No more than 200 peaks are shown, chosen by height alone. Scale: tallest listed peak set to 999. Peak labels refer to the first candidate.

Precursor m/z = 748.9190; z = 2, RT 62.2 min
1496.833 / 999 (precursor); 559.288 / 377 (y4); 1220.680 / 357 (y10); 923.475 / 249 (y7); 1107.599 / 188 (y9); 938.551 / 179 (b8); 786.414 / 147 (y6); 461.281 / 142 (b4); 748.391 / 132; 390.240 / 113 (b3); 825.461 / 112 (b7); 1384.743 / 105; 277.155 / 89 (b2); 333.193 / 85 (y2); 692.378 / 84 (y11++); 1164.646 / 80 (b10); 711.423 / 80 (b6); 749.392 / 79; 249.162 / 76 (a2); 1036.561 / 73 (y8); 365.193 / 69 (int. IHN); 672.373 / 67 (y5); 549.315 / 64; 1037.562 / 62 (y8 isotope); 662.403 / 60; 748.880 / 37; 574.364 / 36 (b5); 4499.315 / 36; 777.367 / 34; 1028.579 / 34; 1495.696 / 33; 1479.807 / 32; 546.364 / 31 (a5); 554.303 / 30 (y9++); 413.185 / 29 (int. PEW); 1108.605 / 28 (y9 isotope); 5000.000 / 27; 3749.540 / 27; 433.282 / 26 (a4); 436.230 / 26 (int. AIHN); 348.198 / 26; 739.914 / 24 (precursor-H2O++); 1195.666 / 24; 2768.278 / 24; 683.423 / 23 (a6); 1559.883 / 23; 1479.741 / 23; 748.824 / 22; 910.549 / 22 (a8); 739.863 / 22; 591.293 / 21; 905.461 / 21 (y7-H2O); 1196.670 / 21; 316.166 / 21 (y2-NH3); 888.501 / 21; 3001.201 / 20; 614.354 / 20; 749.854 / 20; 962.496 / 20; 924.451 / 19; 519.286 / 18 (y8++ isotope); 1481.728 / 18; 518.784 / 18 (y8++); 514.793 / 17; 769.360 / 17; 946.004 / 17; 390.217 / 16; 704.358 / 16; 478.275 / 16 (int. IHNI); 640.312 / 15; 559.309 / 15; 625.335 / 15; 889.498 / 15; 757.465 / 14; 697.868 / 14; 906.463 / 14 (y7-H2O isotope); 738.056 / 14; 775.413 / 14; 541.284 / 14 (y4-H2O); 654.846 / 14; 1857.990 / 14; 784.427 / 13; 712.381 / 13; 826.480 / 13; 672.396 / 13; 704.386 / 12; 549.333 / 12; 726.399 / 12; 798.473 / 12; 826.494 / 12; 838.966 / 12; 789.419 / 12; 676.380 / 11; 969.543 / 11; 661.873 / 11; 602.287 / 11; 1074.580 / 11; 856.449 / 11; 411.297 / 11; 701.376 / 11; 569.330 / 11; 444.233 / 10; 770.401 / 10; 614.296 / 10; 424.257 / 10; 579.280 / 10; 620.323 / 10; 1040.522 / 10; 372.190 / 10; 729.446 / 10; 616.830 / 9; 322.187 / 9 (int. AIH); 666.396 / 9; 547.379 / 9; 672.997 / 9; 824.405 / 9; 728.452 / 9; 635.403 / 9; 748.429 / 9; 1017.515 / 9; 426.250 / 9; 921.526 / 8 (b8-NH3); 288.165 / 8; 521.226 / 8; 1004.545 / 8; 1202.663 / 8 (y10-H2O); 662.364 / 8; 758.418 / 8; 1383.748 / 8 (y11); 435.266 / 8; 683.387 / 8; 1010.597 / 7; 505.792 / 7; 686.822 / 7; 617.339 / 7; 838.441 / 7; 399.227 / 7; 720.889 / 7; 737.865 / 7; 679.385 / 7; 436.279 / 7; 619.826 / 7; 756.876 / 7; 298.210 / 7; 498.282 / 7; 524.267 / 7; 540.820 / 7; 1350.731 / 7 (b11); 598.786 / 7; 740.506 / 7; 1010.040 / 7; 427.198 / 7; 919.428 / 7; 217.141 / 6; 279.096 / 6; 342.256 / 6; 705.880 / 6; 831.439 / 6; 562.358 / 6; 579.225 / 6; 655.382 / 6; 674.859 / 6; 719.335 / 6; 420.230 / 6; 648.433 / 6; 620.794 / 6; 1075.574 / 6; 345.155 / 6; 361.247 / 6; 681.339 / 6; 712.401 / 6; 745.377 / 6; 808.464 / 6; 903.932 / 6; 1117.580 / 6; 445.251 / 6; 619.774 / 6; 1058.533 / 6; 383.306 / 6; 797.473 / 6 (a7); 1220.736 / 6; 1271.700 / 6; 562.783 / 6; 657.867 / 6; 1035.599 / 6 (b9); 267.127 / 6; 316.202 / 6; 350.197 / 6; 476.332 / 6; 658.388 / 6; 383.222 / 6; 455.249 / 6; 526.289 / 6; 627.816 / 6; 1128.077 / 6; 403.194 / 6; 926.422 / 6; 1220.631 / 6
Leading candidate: IYLAIHNIPEWK
Est. probability: 99%
Modifications: none
Chemical formula: C73H109N17O17
Calculated mass: 1495.8187 Da
Share of listed intensity explained: 66%
Cleavages seen: 11 of 11
Observed mass: 1495.823 Da

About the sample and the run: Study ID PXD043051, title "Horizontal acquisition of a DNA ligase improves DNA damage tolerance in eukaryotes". The origin of the sample is Adineta vaga. Enzyme used for proteolysis: trypsin. Tandem mass spectra were obtained on timsTOF Pro.